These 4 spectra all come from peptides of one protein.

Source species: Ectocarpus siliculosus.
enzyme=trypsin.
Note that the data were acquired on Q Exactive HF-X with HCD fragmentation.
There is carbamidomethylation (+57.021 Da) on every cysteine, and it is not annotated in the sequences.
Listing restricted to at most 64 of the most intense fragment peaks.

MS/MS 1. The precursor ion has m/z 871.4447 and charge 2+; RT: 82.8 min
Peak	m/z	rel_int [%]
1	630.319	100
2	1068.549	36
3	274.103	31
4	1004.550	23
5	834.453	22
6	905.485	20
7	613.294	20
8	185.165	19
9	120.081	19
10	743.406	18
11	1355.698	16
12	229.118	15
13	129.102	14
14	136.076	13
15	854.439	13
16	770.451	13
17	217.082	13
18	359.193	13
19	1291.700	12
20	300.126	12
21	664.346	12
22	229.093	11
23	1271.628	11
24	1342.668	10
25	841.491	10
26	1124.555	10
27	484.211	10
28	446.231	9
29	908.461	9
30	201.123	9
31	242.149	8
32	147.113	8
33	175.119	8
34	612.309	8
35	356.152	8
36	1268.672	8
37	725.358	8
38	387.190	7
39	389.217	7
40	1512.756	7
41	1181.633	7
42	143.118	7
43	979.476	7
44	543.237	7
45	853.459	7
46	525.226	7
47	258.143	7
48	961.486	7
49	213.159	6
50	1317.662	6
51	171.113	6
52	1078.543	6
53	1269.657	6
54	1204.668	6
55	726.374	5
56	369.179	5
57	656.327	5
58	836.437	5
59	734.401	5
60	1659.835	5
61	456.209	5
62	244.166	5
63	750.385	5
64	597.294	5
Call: SEGISSIYAGLSAAIM(+15.99)R - secure, 99%
Ions assigned: 175.119 -> y1 +R | 664.346 -> y6 | 834.453 -> y8 +GL | 905.485 -> y9 +A | 1068.549 -> y10 +Y | 1181.633 -> y11 +I | 1268.672 -> y12 +S | 1355.698 -> y13 +S | 217.082 -> b2 +SE | 274.103 -> b3 +G | 387.190 -> b4 +I | 1078.543 -> b11 | 770.451 -> y8-CH4SO | 841.491 -> y9-CH4SO | 1004.550 -> y10-CH4SO | 1204.668 -> y12-CH4SO | 1291.700 -> y13-CH4SO | 726.374 -> y14-NH3++ | 369.179 -> b4-H2O | 456.209 -> b5-H2O | 543.237 -> b6-H2O | 656.327 -> b7-H2O | 359.193 -> a4 | 242.149 -> int(AGL) | 258.143 -> int(GIS) | 136.076 -> imm(Y)
Likely also present: IESNANGIGVFGLAFYENNTDKLK (3+, m/z 872.11): 147.113 -> y1 | 1124.555 -> y9 | 1271.628 -> y10 | 1342.668 -> y11 | 1659.835 -> y14

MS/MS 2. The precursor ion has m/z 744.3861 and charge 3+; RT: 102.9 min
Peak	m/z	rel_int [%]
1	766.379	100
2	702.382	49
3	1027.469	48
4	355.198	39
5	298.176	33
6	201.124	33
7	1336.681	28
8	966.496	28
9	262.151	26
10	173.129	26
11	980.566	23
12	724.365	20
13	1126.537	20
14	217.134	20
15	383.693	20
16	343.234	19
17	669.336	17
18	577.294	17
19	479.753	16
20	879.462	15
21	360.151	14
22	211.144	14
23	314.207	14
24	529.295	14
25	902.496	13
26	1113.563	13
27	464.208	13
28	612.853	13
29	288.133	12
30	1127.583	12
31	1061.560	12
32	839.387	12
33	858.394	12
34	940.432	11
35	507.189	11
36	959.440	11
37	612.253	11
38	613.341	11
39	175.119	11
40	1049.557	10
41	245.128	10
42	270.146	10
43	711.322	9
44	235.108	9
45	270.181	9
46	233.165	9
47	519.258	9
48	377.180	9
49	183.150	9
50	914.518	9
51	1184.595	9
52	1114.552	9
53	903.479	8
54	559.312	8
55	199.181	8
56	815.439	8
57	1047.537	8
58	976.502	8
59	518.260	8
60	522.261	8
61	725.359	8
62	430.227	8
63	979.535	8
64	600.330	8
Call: LSSAAVAGFTAAAFSLPFDM(+15.99)LK - secure, 99%
Ions assigned: 522.261 -> y4 | 669.336 -> y5 +F | 766.379 -> y6 +P | 383.693 -> y6++ | 879.462 -> y7 +L | 966.496 -> y8 +S | 1113.563 -> y9 +F | 1184.595 -> y10 +A | 201.124 -> b2 +LS | 430.227 -> b5 +SAA | 529.295 -> b6 +V | 600.330 -> b7 +A | 976.502 -> b11 | 1047.537 -> b12 +A | 343.234 -> y3-CH4SO | 702.382 -> y6-CH4SO | 902.496 -> y8-CH4SO | 270.146 -> b3-H2O | 173.129 -> a2 | 298.176 -> int(SLP) | 360.151 -> int(PFD) | 377.180 -> int(AGFT) | 507.189 -> int(PFDM(+15.99))

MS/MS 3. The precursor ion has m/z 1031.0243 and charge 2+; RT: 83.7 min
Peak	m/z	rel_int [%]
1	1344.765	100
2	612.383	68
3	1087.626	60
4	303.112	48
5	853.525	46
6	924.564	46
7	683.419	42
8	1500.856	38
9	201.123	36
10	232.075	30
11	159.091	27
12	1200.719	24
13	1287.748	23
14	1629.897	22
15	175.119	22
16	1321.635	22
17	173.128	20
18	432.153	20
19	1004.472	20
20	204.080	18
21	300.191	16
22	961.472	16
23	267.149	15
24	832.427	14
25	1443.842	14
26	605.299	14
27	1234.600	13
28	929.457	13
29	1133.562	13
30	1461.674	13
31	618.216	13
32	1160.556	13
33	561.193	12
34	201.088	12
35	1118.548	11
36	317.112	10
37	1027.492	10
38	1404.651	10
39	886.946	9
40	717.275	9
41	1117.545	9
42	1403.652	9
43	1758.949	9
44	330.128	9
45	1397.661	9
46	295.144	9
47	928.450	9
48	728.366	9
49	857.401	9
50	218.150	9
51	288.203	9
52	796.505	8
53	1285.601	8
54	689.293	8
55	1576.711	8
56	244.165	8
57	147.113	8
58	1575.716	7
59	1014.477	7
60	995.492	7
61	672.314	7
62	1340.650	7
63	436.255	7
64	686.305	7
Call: CAAEEGVGSLYAGLAPNILR - secure, 99%
Ions assigned: 175.119 -> y1 +R | 288.203 -> y2 +L | 612.383 -> y5 +PNI | 683.419 -> y6 +A | 796.505 -> y7 +L | 853.525 -> y8 +G | 924.564 -> y9 +A | 1087.626 -> y10 +Y | 1200.719 -> y11 +L | 1287.748 -> y12 +S | 1344.765 -> y13 +G | 1443.842 -> y14 +V | 1500.856 -> y15 +G | 1629.897 -> y16 +E | 1758.949 -> y17 +E | 232.075 -> b2 +CA | 303.112 -> b3 +A | 432.153 -> b4 +E | 561.193 -> b5 +E | 618.216 -> b6 +G | 204.080 -> a2 | 201.088 -> int(AE) | 330.128 -> int(AEE)
Likely also present: TVVWNGPM(+15.99)GVFEYEAFAK (2+, m/z 1030.99): 147.113 -> y1 | 201.123 -> b2 | 218.150 -> y2 | 300.191 -> b3 | 436.255 -> y4 | 728.366 -> y6 | 857.401 -> y7 | 1004.472 -> y8 | 1160.556 -> y10 | 1404.651 -> y12 | 1461.674 -> y13 | 1575.716 -> y14

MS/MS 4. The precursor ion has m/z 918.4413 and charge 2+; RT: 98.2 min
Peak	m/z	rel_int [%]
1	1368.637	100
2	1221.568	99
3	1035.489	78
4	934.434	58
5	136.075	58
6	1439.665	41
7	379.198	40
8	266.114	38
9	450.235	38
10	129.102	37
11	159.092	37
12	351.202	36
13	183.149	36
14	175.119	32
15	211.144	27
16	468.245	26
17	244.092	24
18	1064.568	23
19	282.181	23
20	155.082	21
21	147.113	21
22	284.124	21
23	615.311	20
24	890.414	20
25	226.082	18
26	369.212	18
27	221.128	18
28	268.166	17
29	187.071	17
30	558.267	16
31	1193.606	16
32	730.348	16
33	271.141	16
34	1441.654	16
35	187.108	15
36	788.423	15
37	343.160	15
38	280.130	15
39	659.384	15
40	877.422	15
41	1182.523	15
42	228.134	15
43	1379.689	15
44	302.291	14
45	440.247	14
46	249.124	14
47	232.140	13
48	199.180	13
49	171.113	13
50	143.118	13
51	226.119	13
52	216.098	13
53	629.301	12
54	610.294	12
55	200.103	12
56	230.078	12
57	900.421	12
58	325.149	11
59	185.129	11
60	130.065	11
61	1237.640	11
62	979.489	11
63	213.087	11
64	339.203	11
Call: EGPLAFWTGFTAYYGR - secure, 99%
Ions assigned: 175.119 -> y1 +R | 232.140 -> y2 +G | 558.267 -> y4 +YY | 629.301 -> y5 +A | 730.348 -> y6 +T | 877.422 -> y7 +F | 934.434 -> y8 +G | 1035.489 -> y9 +T | 1221.568 -> y10 +W | 1368.637 -> y11 +F | 1439.665 -> y12 +A | 187.071 -> b2 +EG | 284.124 -> b3 +P | 468.245 -> b5 +LA | 615.311 -> b6 +F | 266.114 -> b3-H2O | 379.198 -> b4-H2O | 450.235 -> b5-H2O | 440.247 -> a5 | 155.082 -> int(GP) | 183.149 -> int(PL-CO) | 185.129 -> int(LA) | 211.144 -> int(PL) | 221.128 -> int(FT-CO) | 249.124 -> int(FT) | 268.166 -> int(GPL) | 282.181 -> int(PLA) | 339.203 -> int(GPLA) | 136.075 -> imm(Y) | 159.092 -> imm(W)

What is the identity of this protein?
Oxoglutarate/malate translocator (Esi_0206_0009, D8LI74).

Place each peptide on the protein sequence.
SEGISSIYAGLSAAIMR (59-75), CAAEEGVGSLYAGLAPNILR (157-176), LSSAAVAGFTAAAFSLPFDMLK (213-234), EGPLAFWTGFTAYYGR (264-279).

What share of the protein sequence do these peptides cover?
75 of 305 residues; coverage 25%.